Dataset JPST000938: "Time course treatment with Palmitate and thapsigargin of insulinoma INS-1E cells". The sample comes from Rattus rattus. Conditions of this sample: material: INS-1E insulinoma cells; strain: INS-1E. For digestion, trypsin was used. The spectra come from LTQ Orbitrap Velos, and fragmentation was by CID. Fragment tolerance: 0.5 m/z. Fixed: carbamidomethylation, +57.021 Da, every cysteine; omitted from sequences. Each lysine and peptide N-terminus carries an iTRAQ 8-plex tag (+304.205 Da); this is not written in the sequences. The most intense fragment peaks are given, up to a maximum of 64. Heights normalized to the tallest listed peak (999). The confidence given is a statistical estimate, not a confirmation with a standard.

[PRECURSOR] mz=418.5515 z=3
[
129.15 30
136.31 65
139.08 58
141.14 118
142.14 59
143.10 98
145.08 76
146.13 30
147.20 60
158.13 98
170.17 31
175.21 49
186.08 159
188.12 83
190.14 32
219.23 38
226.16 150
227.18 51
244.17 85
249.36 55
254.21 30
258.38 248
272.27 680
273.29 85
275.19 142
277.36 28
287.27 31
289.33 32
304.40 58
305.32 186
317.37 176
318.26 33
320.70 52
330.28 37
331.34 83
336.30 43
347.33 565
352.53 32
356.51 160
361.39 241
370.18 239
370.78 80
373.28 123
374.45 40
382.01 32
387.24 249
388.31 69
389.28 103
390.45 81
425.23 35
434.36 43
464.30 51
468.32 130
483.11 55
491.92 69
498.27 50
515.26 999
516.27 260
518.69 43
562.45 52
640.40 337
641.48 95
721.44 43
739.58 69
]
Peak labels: 175.21 (y1 +R), 272.27 (y2 +P), 387.24 (y3 +D), 515.26 (y4 +Q), 258.38 (y4++), 336.30 (y6++ +GV), 468.32 (b1 +Y), 640.40 (b3 +DG), 158.13 (y1-NH3), 254.21 (y2-H2O), 721.44 (b4-H2O), 361.39 (b4-H2O++), 370.18 (y3-NH3 or b4++), 388.31 (y3 M+1), 516.27 (y4 M+1), 641.48 (b3 M+1)
ID: YDGVQDPR
Reliability: 0.99
Other possibilities: -
Chemical formula: C47[13C]7H84N15[15N]O18
Calculated mass: 1252.6355 Da
Mass error: -2.2 ppm
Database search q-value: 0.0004